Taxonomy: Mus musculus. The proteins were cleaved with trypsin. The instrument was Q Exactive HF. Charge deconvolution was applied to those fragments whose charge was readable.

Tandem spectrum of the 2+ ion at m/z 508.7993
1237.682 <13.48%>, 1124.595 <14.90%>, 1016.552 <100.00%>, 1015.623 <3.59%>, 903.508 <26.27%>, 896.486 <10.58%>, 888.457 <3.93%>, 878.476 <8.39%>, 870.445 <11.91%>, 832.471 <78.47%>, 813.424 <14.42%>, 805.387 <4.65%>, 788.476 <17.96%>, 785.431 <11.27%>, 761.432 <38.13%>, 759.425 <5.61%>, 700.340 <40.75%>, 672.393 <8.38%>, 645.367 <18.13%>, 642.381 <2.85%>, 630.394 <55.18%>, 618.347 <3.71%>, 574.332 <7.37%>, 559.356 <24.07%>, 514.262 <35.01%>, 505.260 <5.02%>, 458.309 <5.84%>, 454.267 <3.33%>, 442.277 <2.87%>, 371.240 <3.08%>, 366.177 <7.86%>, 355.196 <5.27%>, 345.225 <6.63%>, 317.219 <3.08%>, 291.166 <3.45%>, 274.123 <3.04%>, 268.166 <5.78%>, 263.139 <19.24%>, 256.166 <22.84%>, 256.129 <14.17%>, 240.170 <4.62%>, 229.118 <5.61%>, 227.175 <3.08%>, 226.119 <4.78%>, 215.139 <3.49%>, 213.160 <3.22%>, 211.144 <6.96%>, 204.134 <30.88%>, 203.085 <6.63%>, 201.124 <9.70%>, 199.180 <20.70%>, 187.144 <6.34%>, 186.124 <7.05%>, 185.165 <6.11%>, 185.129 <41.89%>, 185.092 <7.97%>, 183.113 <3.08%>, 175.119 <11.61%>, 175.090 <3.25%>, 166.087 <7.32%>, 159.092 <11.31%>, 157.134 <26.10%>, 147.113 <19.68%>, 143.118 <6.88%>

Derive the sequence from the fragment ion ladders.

The precursor has m/z 508.7993 and charge 2+, which gives a neutral mass of 1015.584 Da.

y series read C-terminus first; origin at water plus a proton (19.018):
y1 175.119: +156.101 = R
y3 345.225: +170.106 = a gap that could be A + V, or G + L/I
y4 458.309: +113.084 = L/I
y5 559.356: +101.047 = T
y6 630.394: +71.038 = A
y7 761.432: +131.038 = M
y8 832.471: +71.039 = A
y9 903.508: +71.037 = A
Last y ion to whole peptide (MH+): 113.08 = L/I

Reading from the N-terminal end, the b series starts at a proton (1.007):
b2 185.129: +184.122 = a gap that could be A + L/I
b3 256.166: +71.037 = A

These singly charged ions give only part of the sequence: LAAMATL[170.106]R. Leu and Ile weigh the same, so both are written L.

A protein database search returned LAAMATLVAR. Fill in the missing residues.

170.106: VA, 170.106 by calculation
Calculated mass 1015.585 Da; observed 1015.584 Da.

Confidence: 0.99
Annotation: y8 at 832.471 | y6 at 630.394 | b2 at 185.129 | y7 at 761.432 | y9 at 903.508 | a2 at 157.134 | y5 at 559.356 | b3 at 256.166 | y1 at 175.119 | y3 at 345.225 | y4 at 458.309 | internal-AAM at 274.123